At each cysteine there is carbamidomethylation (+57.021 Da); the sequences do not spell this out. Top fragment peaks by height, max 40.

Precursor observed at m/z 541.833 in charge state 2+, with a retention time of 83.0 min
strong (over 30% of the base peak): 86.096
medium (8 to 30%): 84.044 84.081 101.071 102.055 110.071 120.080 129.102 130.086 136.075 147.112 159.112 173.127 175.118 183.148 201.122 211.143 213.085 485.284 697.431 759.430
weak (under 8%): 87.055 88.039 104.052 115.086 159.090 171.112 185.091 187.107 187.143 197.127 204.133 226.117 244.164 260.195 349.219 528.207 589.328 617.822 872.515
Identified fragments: [(147.112, "y1 +K"), (204.133, "y2 +G"), (589.328, "y6"), (759.430, "y8 +GL"), (872.515, "y9 +L"), (485.284, "y10++ +P"), (211.143, "b2 +IP"), (129.102, "y1-H2O"), (130.086, "y1-NH3"), (187.107, "y2-NH3"), (183.148, "a2"), (171.112, "internal LG"), (84.081, "imm(K-NH3)"), (86.096, "imm(L/I)"), (87.055, "imm(N)")]
Candidate sequences:
1) IPLGLINSAGK, near certain
Backbone bonds with an ion: 6 of 10; Source protein: Fascin (FSCN1, A0A671TV03); Protein positions: 13-23; Observed mass: 1081.651 Da

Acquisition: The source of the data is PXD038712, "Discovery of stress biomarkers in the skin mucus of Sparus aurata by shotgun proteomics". This sample is of Sparus aurata origin. Experimental condition: material: skin mucus; treatment: hypoxia. Cleaved with trypsin. Spectrometer: Q Exactive.